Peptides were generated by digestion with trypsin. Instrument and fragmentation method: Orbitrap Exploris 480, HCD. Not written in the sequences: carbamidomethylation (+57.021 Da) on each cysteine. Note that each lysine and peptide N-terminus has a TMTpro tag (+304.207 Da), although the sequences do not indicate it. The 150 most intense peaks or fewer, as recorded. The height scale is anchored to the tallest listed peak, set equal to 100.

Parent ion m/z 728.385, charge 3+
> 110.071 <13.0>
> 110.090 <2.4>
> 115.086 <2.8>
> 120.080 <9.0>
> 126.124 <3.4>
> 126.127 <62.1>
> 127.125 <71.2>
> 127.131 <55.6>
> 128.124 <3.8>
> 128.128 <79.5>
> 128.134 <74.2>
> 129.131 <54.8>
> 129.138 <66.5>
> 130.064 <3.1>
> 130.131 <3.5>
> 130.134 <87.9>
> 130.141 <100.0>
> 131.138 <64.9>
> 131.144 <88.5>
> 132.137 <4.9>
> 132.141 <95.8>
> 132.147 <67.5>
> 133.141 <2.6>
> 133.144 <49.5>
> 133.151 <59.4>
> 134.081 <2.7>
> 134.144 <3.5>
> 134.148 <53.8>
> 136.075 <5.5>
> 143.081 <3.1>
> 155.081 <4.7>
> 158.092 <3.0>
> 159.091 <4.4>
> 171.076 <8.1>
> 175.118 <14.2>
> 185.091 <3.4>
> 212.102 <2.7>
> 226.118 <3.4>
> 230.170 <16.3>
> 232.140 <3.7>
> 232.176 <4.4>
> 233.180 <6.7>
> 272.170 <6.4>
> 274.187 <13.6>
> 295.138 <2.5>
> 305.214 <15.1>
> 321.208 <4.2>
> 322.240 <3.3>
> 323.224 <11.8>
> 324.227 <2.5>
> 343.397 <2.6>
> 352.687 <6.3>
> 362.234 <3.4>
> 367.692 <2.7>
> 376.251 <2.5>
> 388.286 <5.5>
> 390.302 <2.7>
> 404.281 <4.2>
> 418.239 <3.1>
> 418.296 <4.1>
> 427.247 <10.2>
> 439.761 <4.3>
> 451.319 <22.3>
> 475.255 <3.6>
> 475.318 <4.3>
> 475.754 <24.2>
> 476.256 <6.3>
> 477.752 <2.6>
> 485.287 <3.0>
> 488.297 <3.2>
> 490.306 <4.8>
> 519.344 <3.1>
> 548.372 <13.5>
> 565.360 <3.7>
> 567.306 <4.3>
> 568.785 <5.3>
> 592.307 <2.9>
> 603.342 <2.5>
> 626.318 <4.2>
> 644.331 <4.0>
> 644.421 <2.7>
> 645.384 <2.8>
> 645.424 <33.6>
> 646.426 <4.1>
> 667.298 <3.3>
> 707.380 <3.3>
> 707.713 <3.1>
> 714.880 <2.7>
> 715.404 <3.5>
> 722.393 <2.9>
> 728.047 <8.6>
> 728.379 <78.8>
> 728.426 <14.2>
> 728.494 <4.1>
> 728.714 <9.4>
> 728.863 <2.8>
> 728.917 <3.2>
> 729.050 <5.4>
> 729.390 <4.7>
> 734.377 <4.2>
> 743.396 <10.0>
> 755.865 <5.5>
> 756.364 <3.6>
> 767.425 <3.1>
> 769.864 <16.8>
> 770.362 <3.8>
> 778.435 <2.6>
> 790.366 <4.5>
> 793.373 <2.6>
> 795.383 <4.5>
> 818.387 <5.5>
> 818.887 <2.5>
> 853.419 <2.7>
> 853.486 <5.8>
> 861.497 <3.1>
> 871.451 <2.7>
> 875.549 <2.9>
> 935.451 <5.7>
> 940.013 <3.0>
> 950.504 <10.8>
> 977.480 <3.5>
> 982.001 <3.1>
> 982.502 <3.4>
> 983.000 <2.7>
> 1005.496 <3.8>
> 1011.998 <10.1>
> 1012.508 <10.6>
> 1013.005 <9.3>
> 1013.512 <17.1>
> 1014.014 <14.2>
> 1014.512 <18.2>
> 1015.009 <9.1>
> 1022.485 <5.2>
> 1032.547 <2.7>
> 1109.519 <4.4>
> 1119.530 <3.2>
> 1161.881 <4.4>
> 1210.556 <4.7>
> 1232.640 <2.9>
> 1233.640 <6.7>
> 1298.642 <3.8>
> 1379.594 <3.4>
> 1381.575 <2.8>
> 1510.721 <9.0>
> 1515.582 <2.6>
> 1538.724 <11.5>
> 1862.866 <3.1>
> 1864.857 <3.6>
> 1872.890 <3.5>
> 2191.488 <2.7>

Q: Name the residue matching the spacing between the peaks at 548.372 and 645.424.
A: The observed gap, 97.052, agrees with the residue mass of proline (P), 97.053.

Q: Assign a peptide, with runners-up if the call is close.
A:
1) ITCRN[+0.9840]GQ[+0.9840]WSEPPK | 99%

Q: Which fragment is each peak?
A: 130.141 (reporter); 132.141 (reporter); 131.144 (reporter); 130.134 (reporter); 128.128 (reporter); 728.379 (p^3+); 128.134 (reporter); 127.125 (reporter); 132.147 (reporter); 129.138 (reporter); 131.138 (reporter); 126.127 (reporter); 133.151 (reporter); 127.131 (reporter); 129.131 (reporter); 134.148 (reporter); 133.144 (reporter); 645.424 (y3); 475.754 (b5^2+); 451.319 (y1); 769.864 (b10^2+); 305.214 (cleaved tag); 548.372 (y2); 1538.724 (b10); 950.504 (b5); 728.714 (p^3+ isotope); 1510.721 (a10); 1233.640 (y8); 476.256 (b5^2+ isotope); 818.387 (b11^2+); 729.050 (p^3+ 2nd isotope); 568.785 (b7^2+); 132.137 (reporter); 729.390 (p^3+ 3rd isotope); 159.091 (imm. W); 646.426 (y3 isotope); 418.296 (b1); 770.362 (b10^2+ isotope); 128.124 (reporter); 134.144 (reporter); 130.131 (reporter); 126.124 (reporter); 1119.530 (b7-17); 418.239 (b4^2+); 519.344 (b2); 861.497 (y5); 390.302 (a1); 133.141 (reporter); 818.887 (b11^2+ isotope)

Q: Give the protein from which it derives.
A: Complement factor H-related protein 1 (CFHR1, Q03591), residues 249 to 261; the same sequence is also encoded elsewhere (other genes: 2).

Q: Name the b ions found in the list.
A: b1, b2, b4, b5, b7, b10 and b11.

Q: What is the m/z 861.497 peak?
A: Ion y5 is the peak at m/z 861.497: the last 5 residues (SEPPK), charge 1+.

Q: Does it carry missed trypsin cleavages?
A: Yes; the enzyme missed 1, after R4.